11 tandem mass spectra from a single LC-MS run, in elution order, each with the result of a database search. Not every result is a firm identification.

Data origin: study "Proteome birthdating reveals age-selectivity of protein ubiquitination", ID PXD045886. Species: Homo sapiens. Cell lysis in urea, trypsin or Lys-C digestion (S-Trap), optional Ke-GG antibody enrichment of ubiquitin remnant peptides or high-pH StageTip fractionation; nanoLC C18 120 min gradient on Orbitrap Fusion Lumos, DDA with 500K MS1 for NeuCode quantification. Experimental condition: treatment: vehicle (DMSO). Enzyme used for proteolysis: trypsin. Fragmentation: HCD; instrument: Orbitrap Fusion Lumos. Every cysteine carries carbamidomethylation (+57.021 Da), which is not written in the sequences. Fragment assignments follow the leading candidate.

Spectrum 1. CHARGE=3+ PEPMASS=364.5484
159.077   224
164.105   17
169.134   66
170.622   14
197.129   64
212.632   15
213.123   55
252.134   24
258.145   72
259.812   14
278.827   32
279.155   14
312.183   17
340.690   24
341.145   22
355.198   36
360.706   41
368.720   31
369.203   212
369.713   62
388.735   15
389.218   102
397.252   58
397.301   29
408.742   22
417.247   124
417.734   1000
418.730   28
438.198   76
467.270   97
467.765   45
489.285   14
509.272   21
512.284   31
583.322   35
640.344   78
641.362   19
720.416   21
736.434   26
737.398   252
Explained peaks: no assignments
Candidate sequences: no peptide assigned

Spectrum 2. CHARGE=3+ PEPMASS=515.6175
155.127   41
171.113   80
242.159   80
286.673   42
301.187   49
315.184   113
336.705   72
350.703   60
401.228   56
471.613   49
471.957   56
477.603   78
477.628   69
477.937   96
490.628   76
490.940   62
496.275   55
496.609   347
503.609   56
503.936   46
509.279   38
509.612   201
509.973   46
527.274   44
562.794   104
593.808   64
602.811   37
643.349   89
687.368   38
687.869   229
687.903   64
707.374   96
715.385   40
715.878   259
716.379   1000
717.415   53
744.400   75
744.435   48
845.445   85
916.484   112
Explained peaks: no assignments
Candidate sequences: not identified

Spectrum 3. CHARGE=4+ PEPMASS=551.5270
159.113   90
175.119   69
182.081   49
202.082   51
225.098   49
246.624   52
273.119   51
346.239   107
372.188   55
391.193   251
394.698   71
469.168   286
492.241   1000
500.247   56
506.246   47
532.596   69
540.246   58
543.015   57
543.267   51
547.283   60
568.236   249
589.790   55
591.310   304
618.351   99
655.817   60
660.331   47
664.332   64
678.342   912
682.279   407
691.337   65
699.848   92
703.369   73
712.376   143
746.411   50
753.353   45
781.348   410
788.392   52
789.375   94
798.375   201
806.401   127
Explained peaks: no assignments
Candidate sequences: unknown

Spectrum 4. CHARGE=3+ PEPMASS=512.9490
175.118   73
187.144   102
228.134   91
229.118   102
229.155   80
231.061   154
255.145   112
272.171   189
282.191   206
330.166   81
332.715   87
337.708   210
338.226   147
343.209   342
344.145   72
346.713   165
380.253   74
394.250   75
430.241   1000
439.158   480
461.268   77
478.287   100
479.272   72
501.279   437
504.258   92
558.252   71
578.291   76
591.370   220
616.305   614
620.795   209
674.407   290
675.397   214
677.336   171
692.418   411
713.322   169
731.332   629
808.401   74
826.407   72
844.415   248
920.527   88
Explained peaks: no assignments
Candidate sequences: none found

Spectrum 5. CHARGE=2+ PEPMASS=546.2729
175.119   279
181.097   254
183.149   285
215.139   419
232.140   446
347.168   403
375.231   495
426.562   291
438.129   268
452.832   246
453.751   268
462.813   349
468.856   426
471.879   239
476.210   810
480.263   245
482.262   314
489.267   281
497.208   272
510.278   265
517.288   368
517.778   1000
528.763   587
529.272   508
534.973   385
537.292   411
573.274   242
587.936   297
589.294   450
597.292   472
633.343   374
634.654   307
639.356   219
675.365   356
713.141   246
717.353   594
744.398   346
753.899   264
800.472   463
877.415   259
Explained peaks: no assignments
Candidate sequences: none found

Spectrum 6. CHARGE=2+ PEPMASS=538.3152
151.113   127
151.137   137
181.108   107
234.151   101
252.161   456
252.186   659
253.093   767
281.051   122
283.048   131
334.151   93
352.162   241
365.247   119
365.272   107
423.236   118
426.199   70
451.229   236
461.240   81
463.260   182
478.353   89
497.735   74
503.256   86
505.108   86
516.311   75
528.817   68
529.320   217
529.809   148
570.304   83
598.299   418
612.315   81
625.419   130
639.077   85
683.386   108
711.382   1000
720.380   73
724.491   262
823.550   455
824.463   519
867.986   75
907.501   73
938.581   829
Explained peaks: no assignments
Candidate sequences: no reliable match

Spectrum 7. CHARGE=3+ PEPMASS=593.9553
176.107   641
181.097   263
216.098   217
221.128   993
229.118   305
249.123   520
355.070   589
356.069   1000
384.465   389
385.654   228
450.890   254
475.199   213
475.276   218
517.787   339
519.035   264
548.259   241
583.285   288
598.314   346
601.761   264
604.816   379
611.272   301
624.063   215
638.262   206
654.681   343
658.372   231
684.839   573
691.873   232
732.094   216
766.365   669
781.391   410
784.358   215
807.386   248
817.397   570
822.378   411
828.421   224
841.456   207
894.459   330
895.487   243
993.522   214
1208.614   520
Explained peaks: 781.391 is y6 | 894.459 is y7 +L | 1208.614 is y10 +SQV | 604.816 is y10^2 | 684.839 is y11^2 +C | 766.365 is y12^2 +Y | 249.123 is b2 +FT | 221.128 is a2
Candidate sequences:
- FTYCSQVLGLHCYK[+4.0251] - 85%
Monoisotopic mass: 1778.8422 Da
Precursor error: +1.0 ppm
Backbone bonds with an ion: 5 of 13

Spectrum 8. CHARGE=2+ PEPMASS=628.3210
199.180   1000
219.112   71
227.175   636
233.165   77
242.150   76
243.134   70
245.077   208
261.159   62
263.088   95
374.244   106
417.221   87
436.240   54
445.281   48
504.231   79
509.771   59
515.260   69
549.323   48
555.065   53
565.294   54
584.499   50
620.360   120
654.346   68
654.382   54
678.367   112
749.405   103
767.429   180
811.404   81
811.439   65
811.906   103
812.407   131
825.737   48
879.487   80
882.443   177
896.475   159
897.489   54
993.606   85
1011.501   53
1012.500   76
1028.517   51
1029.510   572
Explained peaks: 654.346 is y5 | 767.429 is y6 +L | 882.443 is y7 +D | 227.175 is b2 +LL | 749.405 is y6-H2O | 812.407 is b7-H2O | 199.180 is a2
Candidate sequences:
- LLM[+15.9949]DLDINMR[+6.0201] - 30%

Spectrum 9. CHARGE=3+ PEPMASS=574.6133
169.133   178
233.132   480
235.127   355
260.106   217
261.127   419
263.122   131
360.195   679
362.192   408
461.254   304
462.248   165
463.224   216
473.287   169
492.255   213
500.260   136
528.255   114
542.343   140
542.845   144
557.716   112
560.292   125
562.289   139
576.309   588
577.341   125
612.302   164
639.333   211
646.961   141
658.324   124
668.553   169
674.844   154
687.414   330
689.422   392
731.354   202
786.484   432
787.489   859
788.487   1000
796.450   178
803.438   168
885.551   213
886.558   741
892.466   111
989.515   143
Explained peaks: no assignments
Candidate sequences: no reliable match

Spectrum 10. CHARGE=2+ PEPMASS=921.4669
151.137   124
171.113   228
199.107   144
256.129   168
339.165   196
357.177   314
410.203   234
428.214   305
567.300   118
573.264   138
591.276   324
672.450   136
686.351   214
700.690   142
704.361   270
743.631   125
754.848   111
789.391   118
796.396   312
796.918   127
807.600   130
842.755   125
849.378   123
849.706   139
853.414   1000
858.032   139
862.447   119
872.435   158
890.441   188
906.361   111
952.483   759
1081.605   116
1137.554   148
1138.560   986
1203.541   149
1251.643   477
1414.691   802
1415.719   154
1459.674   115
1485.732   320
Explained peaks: 151.137 is y1 +K[+4.0251] | 567.300 is y5 | 796.396 is y8 +TGA | 853.414 is y9 +G | 952.483 is y10 +V | 1138.560 is y11 +W | 1251.643 is y12 +L | 1414.691 is y13 +Y | 1485.732 is y14 +A | 199.107 is b2 +TP | 357.177 is b4 +SA | 428.214 is b5 +A | 591.276 is b6 +Y | 704.361 is b7 +L | 890.441 is b8 +W | 339.165 is b4-H2O | 410.203 is b5-H2O | 573.264 is b6-H2O | 686.351 is b7-H2O | 872.435 is b8-H2O | 171.113 is a2 | 862.447 is a8 | 256.129 is int. PSA
Candidate sequences:
- TPSAAYLWVGTGASEAEK[+4.0251] - 99%
Monoisotopic mass: 1840.9145 Da
Precursor error: +2.6 ppm
Backbone bonds with an ion: 10 of 17

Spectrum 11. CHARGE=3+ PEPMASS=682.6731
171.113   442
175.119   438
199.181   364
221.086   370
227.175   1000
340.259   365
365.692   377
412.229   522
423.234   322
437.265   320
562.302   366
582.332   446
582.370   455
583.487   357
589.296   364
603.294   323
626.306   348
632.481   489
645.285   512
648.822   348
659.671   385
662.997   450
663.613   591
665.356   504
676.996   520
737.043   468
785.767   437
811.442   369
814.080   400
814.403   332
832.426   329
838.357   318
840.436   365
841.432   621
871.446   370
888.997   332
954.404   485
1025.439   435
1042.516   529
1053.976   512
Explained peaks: 412.229 is y4 | 582.332 is y6 +AV | 841.432 is y8 +CV | 645.285 is b5 | 871.446 is b7 +LL | 1042.516 is b9 +GN | 603.294 is b10^2 +Y | 676.996 is parent-NH3^3 | 340.259 is int. ILL
Candidate sequences:
- AYCHILLGNYCVAVADAK[+8.0142] - 85%
Monoisotopic mass: 2044.9954 Da
Precursor error: +1.0 ppm
Backbone bonds with an ion: 6 of 17